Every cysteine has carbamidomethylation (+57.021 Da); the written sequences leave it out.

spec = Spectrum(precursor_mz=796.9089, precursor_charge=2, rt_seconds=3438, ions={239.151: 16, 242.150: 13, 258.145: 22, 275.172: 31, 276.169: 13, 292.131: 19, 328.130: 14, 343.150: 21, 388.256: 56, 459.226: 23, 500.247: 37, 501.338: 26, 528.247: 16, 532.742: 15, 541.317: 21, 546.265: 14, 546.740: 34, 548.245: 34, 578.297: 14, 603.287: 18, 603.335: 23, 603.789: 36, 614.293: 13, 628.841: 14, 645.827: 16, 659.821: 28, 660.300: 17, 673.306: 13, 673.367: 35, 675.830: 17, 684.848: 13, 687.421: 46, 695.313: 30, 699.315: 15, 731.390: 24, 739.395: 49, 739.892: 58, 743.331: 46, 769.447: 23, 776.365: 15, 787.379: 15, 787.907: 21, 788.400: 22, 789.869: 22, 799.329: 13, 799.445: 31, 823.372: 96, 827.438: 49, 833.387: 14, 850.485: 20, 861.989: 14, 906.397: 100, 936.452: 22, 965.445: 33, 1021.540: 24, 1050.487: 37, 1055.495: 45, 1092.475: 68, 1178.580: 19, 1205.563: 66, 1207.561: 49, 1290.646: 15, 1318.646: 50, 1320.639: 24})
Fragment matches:
  275.172 y2
  388.256 y3
  501.338 y4
  687.421 y5
  850.485 y6
  739.395 y11²⁺
  500.247 b4
  614.293 b5
  743.331 b6
  906.397 b7
  1092.475 b8
  546.740 b8²⁺
  1205.563 b9
  603.287 b9²⁺
  1318.646 b10
  659.821 b10²⁺
  258.145 y2-NH3
  1290.646 a10
  787.907 prec-H2O²⁺
  788.400 prec-NH3²⁺
  242.150 LQ internal
  541.317 WLLQ internal
  739.892 y11²⁺ M+1
ID: DRLDNEYWLLQK (near certain)
Modified residues: none | Calculated mass: 1591.7995 Da | Precursor error: +2.4 ppm | Cleavages seen: 8 of 11 | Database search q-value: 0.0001 | Order not shown by the fragments: R2-D4, Q11-K12

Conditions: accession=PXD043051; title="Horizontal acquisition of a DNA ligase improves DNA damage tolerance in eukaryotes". The sample was sourced from Adineta vaga. Experimental condition: material: whole animal soluble protein extract. Digestion protease: trypsin. Data acquired on timsTOF Pro.